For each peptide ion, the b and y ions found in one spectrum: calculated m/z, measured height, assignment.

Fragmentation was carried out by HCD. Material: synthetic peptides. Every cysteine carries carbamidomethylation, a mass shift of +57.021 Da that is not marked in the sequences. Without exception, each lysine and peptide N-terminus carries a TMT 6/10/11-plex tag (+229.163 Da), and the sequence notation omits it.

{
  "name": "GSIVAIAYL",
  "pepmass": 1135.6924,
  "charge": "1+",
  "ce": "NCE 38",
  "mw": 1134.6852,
  "peaks": [[287.192,0.07,"b1"],[295.165,0.02,"y2"],[374.224,0.45,"b2"],[487.308,0.67,"b3"],[586.376,0.83,"b4"],[657.413,1.00,"b5"],[770.497,0.27,"b6"],[841.534,0.13,"b7"],[1004.598,0.01,"b8"]]
}

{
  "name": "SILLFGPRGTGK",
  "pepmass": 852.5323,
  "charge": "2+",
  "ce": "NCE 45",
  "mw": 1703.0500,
  "peaks": [[317.202,0.84,"b1"],[376.276,0.15,"y1"],[422.764,0.01,"y6^2"],[430.286,0.85,"b2"],[433.297,0.14,"y2"],[451.274,0.02,"y7^2"],[534.345,0.08,"y3"],[543.370,1.00,"b3"],[591.366,0.18,"y4"],[656.454,0.51,"b4"],[803.523,0.17,"b5"],[844.520,0.04,"y6"],[860.544,0.12,"b6"],[901.542,0.06,"y7"],[1048.610,0.07,"y8"],[1113.698,0.03,"b8"],[1161.694,0.06,"y9"],[1274.778,0.04,"y10"],[1387.862,0.02,"y11"]]
}

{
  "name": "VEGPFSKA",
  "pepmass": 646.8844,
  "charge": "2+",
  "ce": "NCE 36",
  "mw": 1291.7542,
  "peaks": [[329.239,0.74,"b1"],[447.313,0.24,"y2"],[458.281,0.89,"b2"],[515.303,0.41,"b3"],[534.345,0.31,"y3"],[602.361,0.25,"b7^2"],[612.355,0.15,"b4"],[681.413,0.07,"y4"],[759.424,0.23,"b5"],[778.466,0.42,"y5"],[835.488,0.99,"y6"],[846.456,0.22,"b6"],[964.530,1.00,"y7"]]
}

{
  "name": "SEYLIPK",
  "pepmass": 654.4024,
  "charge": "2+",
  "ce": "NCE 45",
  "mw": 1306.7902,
  "peaks": [[317.202,0.27,"b1"],[376.276,0.35,"y1"],[446.245,0.70,"b2"],[473.328,0.90,"y2"],[586.413,0.04,"y3"],[609.308,1.00,"b3"],[699.497,0.01,"y4"],[722.392,0.66,"b4"],[835.476,0.10,"b5"]]
}

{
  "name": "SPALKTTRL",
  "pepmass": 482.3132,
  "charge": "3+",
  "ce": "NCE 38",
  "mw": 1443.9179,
  "peaks": [[132.102,0.06,"y1"],[288.203,0.06,"y2"],[317.202,0.62,"b1"],[389.251,0.06,"y3"],[414.255,0.03,"b2"],[424.282,0.06,"y5^2"],[478.321,1.00,"b5^2"],[480.824,0.04,"y6^2"],[485.292,0.43,"b3"],[490.298,0.08,"y4"],[516.342,0.06,"y7^2"],[528.845,0.40,"b6^2"],[564.869,0.95,"y8^2"],[579.368,0.44,"b7^2"],[598.376,0.06,"b4"],[960.640,0.03,"y6"]]
}